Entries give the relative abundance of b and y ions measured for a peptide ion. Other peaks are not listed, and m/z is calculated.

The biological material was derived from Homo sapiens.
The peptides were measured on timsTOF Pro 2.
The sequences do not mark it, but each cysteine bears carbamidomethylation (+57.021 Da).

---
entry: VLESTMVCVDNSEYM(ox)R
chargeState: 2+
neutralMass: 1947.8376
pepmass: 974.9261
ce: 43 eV
mz: [342.202,485.218,614.260,701.292,930.362,1189.461,1288.530]
y: [37,87,100,55,77,17,53]
label: ["b3","y3","y4","y5","y7","y9","y10"]

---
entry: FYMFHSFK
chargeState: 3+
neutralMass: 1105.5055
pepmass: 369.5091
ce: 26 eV
mz: [259.640,294.181,381.213,480.226,518.272,665.341,796.381,813.339]
y: [36,25,32,39,100,29,34,10]
label: ["y4++","y2","y3","y7++","y4","y5","y6","b6"]

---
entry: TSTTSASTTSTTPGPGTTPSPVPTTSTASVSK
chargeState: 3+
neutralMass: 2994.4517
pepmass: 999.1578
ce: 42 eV
mz: [549.251,587.819,636.284,679.862,881.457,934.984,978.510,1026.459,1174.631,1358.716,1459.764]
y: [82,100,47,81,8,33,76,56,77,40,62]
label: ["b6","y12++","b7","y14++","y9","y20++","y10","b11","y12","y14","y15"]

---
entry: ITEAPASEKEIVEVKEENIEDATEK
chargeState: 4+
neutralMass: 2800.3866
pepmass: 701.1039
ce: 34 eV
mz: [415.219,448.240,563.267,653.312,670.341,692.310,702.846,748.896,767.368,805.394,919.437,1048.479,1066.534,1169.605,1177.522,1194.095,1404.685]
y: [38,70,38,86,100,60,88,81,8,75,79,53,70,32,67,51,79]
label: ["b4","y4","y5","y11++","b7","y6","y12++","b14++","y13++","y7","y8","y9","y18++","b11","y10","y21++","y12"]

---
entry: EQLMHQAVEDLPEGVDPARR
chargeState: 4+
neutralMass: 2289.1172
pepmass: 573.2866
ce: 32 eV
mz: [250.159,331.220,371.193,384.179,385.717,450.238,498.765,499.310,555.307,612.820,614.337,639.292,677.341,696.335,713.405,726.876,760.856,762.394,767.350,770.427,826.424,838.388,894.953,899.469,937.456,960.473,996.522,1066.499,1181.526]
y: [37,3,26,14,43,36,100,17,32,27,37,18,72,26,16,28,25,28,17,21,29,16,29,32,30,30,13,15,16]
label: ["y4++","y2","b3","b6++","y7++","y8++","y9++","y4","y10++","y11++","y5","b5","y12++","b12++","y6","y13++","b13++","y14++","b6","y7","y15++","b7","y16++","y8","b8","y17++","y9","b9","b10"]

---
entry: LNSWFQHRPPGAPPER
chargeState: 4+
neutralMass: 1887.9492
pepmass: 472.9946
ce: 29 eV
mz: [304.162,401.214,488.770,498.267,557.299,569.304,621.329,626.326,648.314,694.863,696.352,723.378,787.902,820.431,831.418]
y: [43,57,28,49,46,46,40,50,28,100,64,37,36,45,41]
label: ["y2","y3","y9++","y4","y10++","y5","y11++","y6","b5","y12++","b12++","y7","y13++","y8","y14++"]

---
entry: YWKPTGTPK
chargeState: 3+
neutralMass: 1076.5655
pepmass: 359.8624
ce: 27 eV
mz: [244.166,402.235,503.282,600.335,728.430,733.367]
y: [100,74,76,89,40,33]
label: ["y2","y4","y5","y6","y7","b6"]

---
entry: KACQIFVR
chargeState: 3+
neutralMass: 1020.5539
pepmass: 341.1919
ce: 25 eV
mz: [274.187,360.170,421.256,488.229,534.340]
y: [89,41,72,100,58]
label: ["y2","b3","y3","b4","y4"]